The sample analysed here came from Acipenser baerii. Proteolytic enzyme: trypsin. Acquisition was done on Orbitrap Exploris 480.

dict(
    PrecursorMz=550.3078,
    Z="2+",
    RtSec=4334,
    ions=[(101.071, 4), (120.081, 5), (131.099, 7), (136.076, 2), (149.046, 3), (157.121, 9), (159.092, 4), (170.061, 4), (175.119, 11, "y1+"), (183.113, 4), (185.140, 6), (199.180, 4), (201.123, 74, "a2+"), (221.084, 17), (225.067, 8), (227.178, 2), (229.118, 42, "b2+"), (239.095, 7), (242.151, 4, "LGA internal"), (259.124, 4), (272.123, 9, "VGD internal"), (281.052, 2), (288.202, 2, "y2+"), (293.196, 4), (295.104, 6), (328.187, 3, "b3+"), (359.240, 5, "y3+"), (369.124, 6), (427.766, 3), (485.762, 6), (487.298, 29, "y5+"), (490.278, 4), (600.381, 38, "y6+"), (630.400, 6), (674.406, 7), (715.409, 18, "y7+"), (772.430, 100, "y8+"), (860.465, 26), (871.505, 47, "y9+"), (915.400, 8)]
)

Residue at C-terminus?
Arginine [R].

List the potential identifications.
DLVGDLGAALR [99%]

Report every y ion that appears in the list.
y1, y2, y3, y5, y6, y7, y8 and y9.

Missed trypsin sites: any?
No missed sites.

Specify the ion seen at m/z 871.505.
The ion observed at m/z 871.505 is y9+. It represents the last 9 residues (VGDLGAALR), charge 1+.

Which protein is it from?
Alpha-L-fucosidase (FUCA1, A0AAD8CS64, Acipenser oxyrinchus), residues 154 to 164.